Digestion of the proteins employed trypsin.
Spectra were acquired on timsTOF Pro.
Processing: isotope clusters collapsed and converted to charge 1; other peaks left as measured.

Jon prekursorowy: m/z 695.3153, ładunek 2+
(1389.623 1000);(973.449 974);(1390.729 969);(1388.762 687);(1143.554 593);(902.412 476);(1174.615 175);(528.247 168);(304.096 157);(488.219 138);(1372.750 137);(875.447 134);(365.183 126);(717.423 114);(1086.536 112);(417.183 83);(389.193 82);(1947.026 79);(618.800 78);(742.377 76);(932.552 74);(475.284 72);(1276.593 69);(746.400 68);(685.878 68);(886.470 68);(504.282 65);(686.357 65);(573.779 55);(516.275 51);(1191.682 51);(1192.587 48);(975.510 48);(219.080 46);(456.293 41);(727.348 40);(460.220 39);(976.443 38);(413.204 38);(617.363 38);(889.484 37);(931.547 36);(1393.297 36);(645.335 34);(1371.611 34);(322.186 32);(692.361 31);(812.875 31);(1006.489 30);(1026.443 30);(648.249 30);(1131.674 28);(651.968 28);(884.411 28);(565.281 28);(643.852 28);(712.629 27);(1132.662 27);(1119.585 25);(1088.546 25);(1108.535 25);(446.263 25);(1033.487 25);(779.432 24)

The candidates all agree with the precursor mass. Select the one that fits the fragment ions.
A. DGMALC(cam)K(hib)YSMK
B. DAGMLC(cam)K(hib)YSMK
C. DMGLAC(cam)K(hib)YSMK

Result: C, DMGLAC(cam)K(hib)YSMK.

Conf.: good, 90%
Interpreted peaks: 219.080 a2, 304.096 b3, 365.183 y3, 417.183 b4, 460.220 a5, 488.219 b5, 528.247 y4, 648.249 b6, 742.377 y5, 884.411 y6-H2O, 902.412 y6, 973.449 y7, 1086.536 y8, 1143.554 y9, 1389.623 precursor